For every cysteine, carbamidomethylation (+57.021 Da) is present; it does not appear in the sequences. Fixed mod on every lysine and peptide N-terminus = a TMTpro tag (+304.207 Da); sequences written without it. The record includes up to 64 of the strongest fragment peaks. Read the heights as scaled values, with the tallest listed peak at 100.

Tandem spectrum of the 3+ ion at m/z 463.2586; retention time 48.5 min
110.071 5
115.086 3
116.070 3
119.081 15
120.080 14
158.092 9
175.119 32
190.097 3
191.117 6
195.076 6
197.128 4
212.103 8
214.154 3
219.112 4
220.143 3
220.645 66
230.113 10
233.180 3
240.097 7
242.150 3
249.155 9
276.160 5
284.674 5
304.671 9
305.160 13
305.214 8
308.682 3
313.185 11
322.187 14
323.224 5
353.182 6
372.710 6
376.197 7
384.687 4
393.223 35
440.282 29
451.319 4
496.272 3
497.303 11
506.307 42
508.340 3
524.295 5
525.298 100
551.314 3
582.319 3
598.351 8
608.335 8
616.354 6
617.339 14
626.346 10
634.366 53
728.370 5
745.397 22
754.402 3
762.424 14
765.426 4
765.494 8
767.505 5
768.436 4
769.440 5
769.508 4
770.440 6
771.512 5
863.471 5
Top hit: GYTQQLAFR (almost certain)
Formula: C57[13C]7H99N15[15N]2O17
Calculated monoisotopic mass: 1386.7580 Da
Explained intensity: 63%
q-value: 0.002
Neutral mass: 1386.754 Da
Peak labels: b2 at 525.298 | y5 at 634.366 | y4 at 506.307 | y3 at 393.223 | y1 at 175.119 | y6-17 at 745.397 | y5-17 at 617.339 | immonium F at 120.080 | y2 at 322.187 | y6 at 762.424 | y2-17 at 305.160 | internal-QLA at 313.185 | a2 at 497.303 | internal-TQ at 230.113 | b3 at 626.346 | y1-17 at 158.092 | b3-18 at 608.335 | a3 at 598.351 | whole tag at 305.214 | internal-TQ-18 at 212.103 | y3-17 at 376.197 | internal-AF-28 at 191.117 | y7 at 863.471 | internal-AF at 219.112 | b4 at 754.402 | internal-QL at 242.150 | internal-QL-28 at 214.154

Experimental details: The biological material was derived from Homo sapiens. Proteolysis: trypsin. Fragmentation was carried out by HCD, with Orbitrap Exploris 480 as the instrument.